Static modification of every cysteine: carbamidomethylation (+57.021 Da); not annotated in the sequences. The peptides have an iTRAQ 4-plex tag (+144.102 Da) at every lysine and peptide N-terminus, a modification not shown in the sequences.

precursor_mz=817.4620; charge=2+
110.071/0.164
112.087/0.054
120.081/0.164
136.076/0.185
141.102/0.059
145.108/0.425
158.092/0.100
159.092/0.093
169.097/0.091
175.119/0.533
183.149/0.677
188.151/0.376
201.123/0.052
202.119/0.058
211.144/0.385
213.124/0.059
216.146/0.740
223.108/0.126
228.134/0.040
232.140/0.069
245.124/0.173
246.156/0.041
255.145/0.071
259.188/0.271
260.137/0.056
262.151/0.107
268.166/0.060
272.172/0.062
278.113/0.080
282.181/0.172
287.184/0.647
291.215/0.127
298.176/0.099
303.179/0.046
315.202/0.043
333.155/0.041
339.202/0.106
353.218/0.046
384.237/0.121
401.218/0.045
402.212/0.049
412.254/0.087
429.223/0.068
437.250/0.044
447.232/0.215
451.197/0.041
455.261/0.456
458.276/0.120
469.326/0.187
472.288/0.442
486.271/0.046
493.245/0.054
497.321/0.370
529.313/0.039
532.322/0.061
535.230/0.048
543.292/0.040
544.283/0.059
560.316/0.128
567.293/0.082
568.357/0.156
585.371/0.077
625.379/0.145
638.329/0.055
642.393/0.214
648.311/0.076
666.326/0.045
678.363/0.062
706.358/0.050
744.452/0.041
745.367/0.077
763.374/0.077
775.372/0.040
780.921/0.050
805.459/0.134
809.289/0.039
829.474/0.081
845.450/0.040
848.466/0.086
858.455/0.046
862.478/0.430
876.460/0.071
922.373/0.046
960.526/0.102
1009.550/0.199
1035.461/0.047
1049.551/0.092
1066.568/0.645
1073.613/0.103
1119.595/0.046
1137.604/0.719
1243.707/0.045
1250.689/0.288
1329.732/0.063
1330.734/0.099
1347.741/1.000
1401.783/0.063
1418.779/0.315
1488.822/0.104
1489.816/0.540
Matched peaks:
175.119	y1
262.151	y2
472.288	y4
585.371	y5
642.393	y6
805.459	y7
862.478	y8
1009.550	y9
1066.568	y10
1137.604	y11
1250.689	y12
1347.741	y13
1418.779	y14
216.146	b1
287.184	b2
384.237	b3
497.321	b4
568.357	b5
625.379	b6
829.474	b8
1049.551	b10
158.092	y1-NH3
245.124	y2-NH3
455.261	y4-NH3
845.450	y8-NH3
1119.595	y11-H2O
1329.732	y13-H2O
188.151	a1
259.188	a2
469.326	a4
141.102	internal AP-CO
169.097	internal AP
183.149	internal PL-CO
201.123	internal IS
211.144	internal PL
268.166	internal GLP
278.113	internal GYG
282.181	internal APL
298.176	internal PIS
333.155	internal AGFG
339.202	internal PLAG
353.218	internal APLA
486.271	internal PLAGF
543.292	internal PLAGFG
112.087	immonium R-NH3
120.081	immonium F
136.076	immonium Y
145.108	cleaved tag
1330.734	y13-H2O iso1
Peptide: AAPLAGFGYGLPISR
Match probability: 99%
Lower-ranked matches: none
Mods: only the fixed ones; Theoretical neutral mass: 1632.9110 Da; Precursor error: -0.9 ppm; Protein match: [Pyruvate dehydrogenase (acetyl-transferring)] kinase isozyme 3, mitochondrial (Pdk3, Q922H2); Location: 318-332; Protein's organism: Mus musculus

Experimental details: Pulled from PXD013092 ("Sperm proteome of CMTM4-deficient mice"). The sample material stems from Mus musculus. Sample details: material: sperm; itraq mix: Cmtm4 knockout and wild type. enzyme=trypsin. Acquisition was done on Q Exactive.